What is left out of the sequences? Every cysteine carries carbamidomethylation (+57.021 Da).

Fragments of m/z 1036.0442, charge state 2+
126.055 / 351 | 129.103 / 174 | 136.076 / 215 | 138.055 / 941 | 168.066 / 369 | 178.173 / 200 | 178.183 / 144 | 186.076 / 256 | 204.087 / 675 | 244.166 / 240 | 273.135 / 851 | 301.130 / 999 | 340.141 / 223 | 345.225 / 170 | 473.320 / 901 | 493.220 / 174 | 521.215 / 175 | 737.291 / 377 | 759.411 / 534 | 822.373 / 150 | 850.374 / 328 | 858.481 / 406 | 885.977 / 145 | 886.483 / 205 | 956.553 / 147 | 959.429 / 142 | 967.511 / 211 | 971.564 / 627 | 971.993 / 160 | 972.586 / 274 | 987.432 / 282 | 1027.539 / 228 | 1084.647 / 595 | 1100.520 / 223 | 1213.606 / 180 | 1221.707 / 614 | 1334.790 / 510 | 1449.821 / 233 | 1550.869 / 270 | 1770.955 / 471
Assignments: no assignments
Leading candidate: no peptide assigned
Measured neutral mass: 2070.074 Da

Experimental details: The proteins underwent trypsin digestion. Acquisition: HCD on Orbitrap Fusion Lumos.